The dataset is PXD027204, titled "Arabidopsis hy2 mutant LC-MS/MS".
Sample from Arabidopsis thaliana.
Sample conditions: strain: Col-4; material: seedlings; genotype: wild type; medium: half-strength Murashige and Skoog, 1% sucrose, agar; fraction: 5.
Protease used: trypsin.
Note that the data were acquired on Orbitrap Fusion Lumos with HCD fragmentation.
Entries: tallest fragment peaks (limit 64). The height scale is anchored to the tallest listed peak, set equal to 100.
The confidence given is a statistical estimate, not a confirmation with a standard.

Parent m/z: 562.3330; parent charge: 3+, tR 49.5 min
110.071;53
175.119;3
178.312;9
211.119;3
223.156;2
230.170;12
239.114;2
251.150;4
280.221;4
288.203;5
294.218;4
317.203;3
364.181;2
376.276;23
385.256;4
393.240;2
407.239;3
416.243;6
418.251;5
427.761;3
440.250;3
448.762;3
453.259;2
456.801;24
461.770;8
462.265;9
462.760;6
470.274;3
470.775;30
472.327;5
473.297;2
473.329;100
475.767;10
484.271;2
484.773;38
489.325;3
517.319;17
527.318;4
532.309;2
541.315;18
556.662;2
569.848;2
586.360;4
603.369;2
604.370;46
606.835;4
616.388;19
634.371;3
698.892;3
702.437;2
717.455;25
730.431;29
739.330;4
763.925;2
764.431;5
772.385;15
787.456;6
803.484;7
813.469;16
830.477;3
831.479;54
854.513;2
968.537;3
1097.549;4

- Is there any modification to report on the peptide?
  Yes. Modification list: a TMT 6/10/11-plex tag on the N-terminus and a TMT 6/10/11-plex tag on K11.

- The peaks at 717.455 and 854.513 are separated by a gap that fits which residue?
  That is a gap of 137.058, so it matches histidine (H) (residue mass 137.059).

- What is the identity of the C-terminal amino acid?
  The residue is lysine (K).

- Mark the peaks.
  376.28 y1; 473.33 y2; 604.37 y3; 717.46 y4; 854.51 y5; 427.76 y5^2+; 634.37 y9^2+; 317.20 b1; 418.25 b2; 517.32 b3; 616.39 b4; 730.43 b5; 831.48 b6; 968.54 b7; 484.77 b7^2+; 541.32 b8^2+; 606.84 b9^2+; 586.36 y3-H2O; 813.47 b6-H2O; 475.77 b7-H2O^2+; 532.31 b8-H2O^2+; 489.33 a3; 702.44 a5; 803.48 a6; 556.66 p-NH3^3+; 211.12 internal TH-CO; 223.16 internal HL-CO; 239.11 internal TH; 251.15 internal HL; 110.07 H immonium; 230.17 whole tag

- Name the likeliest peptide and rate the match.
  [TMT6plex]-STVVNTHLMPK[TMT6plex], 0.99

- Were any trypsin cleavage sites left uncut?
  Missed cleavages: none.

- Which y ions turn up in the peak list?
  y1, y2, y3, y4, y5 and y9.